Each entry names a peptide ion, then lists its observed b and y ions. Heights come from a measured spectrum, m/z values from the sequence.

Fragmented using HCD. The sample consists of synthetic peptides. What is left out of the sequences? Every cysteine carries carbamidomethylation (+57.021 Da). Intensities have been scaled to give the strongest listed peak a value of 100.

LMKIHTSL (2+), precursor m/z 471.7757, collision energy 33
110.071  17 imm. H
132.102  50 y1
219.134  35 y2
245.132  16 b2
320.182  6 y3
349.713  9 y6²⁺
362.712  8 b6²⁺
373.227  9 b3
406.228  16 b7²⁺
415.234  29 y7²⁺
457.241  60 y4
486.311  8 b4
570.325  25 y5
623.370  13 b5
698.420  100 y6
724.417  8 b6
811.449  29 b7
829.460  68 y7

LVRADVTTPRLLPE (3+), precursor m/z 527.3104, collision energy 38
148.060  2 y1
213.160  2 b2
245.113  79 y2
278.166  4 b5²⁺
369.261  3 b3
378.224  1 b7²⁺
440.298  1 b4
555.325  100 b5
611.867  32 b11²⁺
627.382  1 y5
668.409  35 b12²⁺
724.435  26 y6
755.441  4 b7
825.483  4 y7
856.489  4 b8
926.531  2 y8

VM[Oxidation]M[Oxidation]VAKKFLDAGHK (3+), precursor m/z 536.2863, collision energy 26
147.113  50 y1
247.111  33 b2
410.725  17 b7²⁺
412.230  33 y4
484.259  33 b8²⁺
527.257  33 y5
540.801  17 b9²⁺
557.822  17 y10²⁺
598.314  17 b10²⁺
640.341  33 y6
680.874  100 y12²⁺
730.873  33 b13²⁺
754.392  50 y13²⁺
787.410  33 y7

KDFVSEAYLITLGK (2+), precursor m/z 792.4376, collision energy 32
147.113  21 y1
204.134  82 y2
244.129  55 b2
317.218  47 y3
391.198  31 b3
418.266  87 y4
470.724  2 b8²⁺
490.266  33 b4
527.266  6 b9²⁺
531.350  31 y5
577.298  6 b5
583.808  1 b10²⁺
634.332  11 b11²⁺
644.434  24 y6
706.341  13 b6
777.378  21 b7
807.497  32 y7
878.535  30 y8
940.441  44 b8
1007.577  23 y9
1053.525  53 b9
1094.609  100 y10
1166.609  27 b10
1193.678  30 y11
1267.657  16 b11
1340.746  19 y12
1380.741  5 b12
1437.762  2 b13
1455.773  20 y13

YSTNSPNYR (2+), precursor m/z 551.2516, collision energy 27
175.119  7 y1
251.103  43 b2
275.143  4 y4²⁺
318.659  4 y5²⁺
338.182  4 y2
352.150  2 b3
375.680  3 y6²⁺
426.204  13 y7²⁺
466.193  4 b4
469.720  6 y8²⁺
549.278  98 y4
553.225  7 b5
636.310  75 y5
750.353  68 y6
851.401  100 y7
938.433  59 y8

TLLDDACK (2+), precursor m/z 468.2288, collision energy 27
215.139  34 b2
307.143  8 y2
328.223  1 b3
361.163  2 y6²⁺
378.181  6 y3
417.705  2 y7²⁺
493.208  10 y4
608.234  29 y5
721.319  100 y6
834.403  5 y7

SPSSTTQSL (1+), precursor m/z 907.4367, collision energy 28
132.102  4 y1
185.092  25 b2
219.134  2 y2
272.124  28 b3
347.193  22 y3
359.156  30 b4
448.240  20 y4
460.204  50 b5
549.288  15 y5
561.251  47 b6
636.320  7 y6
689.310  100 b7
776.342  66 b8
820.405  22 y8

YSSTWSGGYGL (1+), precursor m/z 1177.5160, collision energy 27
189.123  8 y2
251.103  12 b2
352.187  19 y3
439.182  17 b4
466.230  20 y5
553.262  100 y6
625.262  32 b5
712.294  22 b6
739.341  88 y7
769.315  14 b7
826.337  44 b8
840.389  15 y8
927.421  21 y9
989.400  57 b9
1046.421  25 b10

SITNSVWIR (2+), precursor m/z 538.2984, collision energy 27
175.119  11 y1
201.123  49 b2
288.203  7 y2
302.171  10 b3
416.214  1 b4
438.240  12 y7²⁺
474.282  30 y3
494.782  1 y8²⁺
503.246  2 b5
573.351  15 y4
660.383  27 y5
774.426  28 y6
875.473  100 y7